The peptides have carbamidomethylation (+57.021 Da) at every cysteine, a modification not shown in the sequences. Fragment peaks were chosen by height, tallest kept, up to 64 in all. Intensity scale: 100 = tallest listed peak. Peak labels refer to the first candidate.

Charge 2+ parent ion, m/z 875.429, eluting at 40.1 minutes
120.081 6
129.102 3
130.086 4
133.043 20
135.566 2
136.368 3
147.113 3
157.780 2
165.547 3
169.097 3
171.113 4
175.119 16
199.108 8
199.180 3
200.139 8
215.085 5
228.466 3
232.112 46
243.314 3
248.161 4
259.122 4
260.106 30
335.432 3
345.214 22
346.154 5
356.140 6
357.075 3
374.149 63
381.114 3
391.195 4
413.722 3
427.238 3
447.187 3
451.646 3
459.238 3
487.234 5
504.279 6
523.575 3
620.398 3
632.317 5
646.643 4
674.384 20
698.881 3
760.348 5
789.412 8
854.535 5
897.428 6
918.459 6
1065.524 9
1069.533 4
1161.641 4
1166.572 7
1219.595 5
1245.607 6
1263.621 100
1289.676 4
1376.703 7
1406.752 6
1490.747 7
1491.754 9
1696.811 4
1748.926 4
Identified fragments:
y1	175.119
y3	391.195
y4	504.279
y6	674.384
y7	789.412
y8	918.459
y9	1065.524
y10	1166.572
y11	1263.621
y11(2+)	632.317
y12	1376.703
y13	1490.747
b2	260.106
b3	374.149
b4	487.234
y11-18	1245.607
b3-18	356.140
a1	133.043
a2	232.112
a3	346.154
a4	459.238
AV internal	171.113
PT internal	199.108
imm F	120.081
y13 M+1	1491.754
First choice: CVNLPTFEDAVLTDR (99%)
Formula: C75H120N20O26S; Calculated monoisotopic mass: 1748.8403 Da; Bonds covered: 11 of 14; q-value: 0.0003

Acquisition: The digestion used trypsin. Data acquired on Q Exactive.